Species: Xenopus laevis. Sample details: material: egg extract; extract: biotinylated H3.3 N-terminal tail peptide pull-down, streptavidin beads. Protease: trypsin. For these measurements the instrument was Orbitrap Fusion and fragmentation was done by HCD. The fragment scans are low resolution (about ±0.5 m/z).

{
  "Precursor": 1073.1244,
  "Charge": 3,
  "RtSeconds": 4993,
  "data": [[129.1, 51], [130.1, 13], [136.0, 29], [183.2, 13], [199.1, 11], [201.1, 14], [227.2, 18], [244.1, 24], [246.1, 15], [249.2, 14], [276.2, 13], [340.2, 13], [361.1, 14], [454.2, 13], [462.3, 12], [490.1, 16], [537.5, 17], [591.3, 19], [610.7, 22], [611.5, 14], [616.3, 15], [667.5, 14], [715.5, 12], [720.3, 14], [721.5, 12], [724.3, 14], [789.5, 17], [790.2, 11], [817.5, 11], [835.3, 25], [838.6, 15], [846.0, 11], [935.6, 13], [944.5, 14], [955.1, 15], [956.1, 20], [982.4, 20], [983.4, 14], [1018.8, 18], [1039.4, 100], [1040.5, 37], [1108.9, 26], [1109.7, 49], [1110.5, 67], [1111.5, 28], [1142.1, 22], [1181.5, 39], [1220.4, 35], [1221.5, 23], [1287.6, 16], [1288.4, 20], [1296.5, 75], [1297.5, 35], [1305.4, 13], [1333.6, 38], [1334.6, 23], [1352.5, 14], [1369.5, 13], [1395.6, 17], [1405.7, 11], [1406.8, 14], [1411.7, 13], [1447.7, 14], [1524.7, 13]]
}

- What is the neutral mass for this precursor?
  3216.351 Da, i.e. (m/z − 1.00728) × 3.

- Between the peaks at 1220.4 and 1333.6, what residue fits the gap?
  They sit 113.2 apart, and that matches leucine or isoleucine (L/I) (residue mass 113.1).

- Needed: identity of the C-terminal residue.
  Arginine (R)

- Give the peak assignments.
  y2 +TR 276.2 | y3 +W 462.3 | y4 +E 591.3 | y5 +E 720.3 | y6 +D 835.3 | y7 +F 982.4 | y8 +G 1039.4 | y9 +A 1110.5 | y10 +A 1181.5 | y11 +D 1296.5 | y12 +V 1395.6 | y13 +E 1524.7 | b8 944.5 | b10 +EF 1220.4 | b10++ 610.7 | b11 +I 1333.6 | b11++ 667.5 | b12 +N 1447.7 | b12++ 724.3 | b13++ +M 790.2 | b17++ 1018.8 | b14-H2O++ 838.6 | b20-H2O++ 1109.7 | b24-H2O++ 1369.5 | a3 246.1 | y7 iso1 983.4 | y8 iso1 1040.5 | y9 iso1 1111.5 | b10 iso1 1221.5 | y11 iso1 1297.5 | b11 iso1 1334.6

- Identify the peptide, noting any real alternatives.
    TGDQEERQEFINMDEVDAAGFDEEWTR, 99%

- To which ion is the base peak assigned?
  Peak m/z 1039.4 -> y8: the last 8 residues (GFDEEWTR), charge 1+.

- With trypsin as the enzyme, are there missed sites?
  Cleavage did not occur after R7; the total is 1.